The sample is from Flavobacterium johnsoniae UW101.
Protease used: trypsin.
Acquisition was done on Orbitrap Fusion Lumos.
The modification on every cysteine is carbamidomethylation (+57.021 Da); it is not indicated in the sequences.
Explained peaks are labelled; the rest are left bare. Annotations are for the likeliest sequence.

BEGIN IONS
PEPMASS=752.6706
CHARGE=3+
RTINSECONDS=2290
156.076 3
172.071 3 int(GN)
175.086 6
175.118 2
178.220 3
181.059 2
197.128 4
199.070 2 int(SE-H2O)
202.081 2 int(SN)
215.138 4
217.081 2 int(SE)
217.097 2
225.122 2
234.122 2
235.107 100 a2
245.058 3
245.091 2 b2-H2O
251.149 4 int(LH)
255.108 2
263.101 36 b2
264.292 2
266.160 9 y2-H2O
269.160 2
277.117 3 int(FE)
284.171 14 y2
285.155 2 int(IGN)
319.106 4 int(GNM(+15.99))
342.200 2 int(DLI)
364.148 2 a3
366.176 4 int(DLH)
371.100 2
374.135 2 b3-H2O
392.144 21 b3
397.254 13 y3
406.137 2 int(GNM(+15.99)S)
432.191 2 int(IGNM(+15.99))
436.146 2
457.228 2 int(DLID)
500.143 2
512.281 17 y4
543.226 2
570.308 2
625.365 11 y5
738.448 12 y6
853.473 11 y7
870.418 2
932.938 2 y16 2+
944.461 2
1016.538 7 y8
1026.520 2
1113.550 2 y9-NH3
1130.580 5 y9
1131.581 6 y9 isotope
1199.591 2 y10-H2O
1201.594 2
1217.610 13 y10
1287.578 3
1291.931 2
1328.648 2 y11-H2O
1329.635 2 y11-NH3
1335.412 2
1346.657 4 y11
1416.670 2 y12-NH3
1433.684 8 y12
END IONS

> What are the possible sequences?
1. DFEIGNM(+15.99)SESNYDLIDLHK | secure